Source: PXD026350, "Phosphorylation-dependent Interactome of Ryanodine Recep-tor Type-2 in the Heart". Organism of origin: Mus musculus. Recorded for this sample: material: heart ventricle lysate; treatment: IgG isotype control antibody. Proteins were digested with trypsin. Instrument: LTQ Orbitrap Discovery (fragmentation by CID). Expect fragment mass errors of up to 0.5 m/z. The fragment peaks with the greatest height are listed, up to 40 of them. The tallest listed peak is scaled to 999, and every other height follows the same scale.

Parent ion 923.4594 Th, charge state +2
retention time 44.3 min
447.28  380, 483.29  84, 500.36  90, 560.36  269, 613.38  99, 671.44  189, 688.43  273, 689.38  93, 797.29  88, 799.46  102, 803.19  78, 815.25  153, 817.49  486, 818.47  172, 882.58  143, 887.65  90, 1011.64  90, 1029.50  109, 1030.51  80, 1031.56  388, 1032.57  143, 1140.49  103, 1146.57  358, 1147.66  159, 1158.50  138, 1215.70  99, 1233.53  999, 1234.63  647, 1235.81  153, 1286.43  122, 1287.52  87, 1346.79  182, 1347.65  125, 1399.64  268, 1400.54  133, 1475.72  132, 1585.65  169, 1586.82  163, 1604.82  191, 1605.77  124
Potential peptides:
  LQEEISDLTEQLGEGGK, secure
Modified residues: none
Formula: C77H128N20O32
Precursor mass error: +2.1 ppm
Matched intensity: 94%
Bonds covered: 11 of 16
Stretches of unproven order: L1-Q2, L8-T9, G13-E14, G15-K17
Explained peaks: y5 447.28 | b4-NH3 483.29 | b4 500.36 | y6 560.36 | b5 613.38 | y7-NH3 671.44 | y7 688.43 | y7 13C 689.38 | b7-H2O 797.29 | y8-H2O 799.46 | y15^2 803.19 | b7 815.25 | y8 817.49 | y8 13C 818.47 | b9-H2O 1011.64 | b9 1029.50 | b9 13C 1030.51 | y10 1031.56 | y10 13C 1032.57 | b10-H2O 1140.49 | y11 1146.57 | y11 13C 1147.66 | b10 1158.50 | y12 1233.53 | y12 13C 1234.63 | b11 1286.43 | b11 13C 1287.52 | y13 1346.79 | y13 13C 1347.65 | b12 1399.64 | b12 13C 1400.54 | y14 1475.72 | b14 1585.65 | b14 13C 1586.82 | y15 1604.82 | y15 13C 1605.77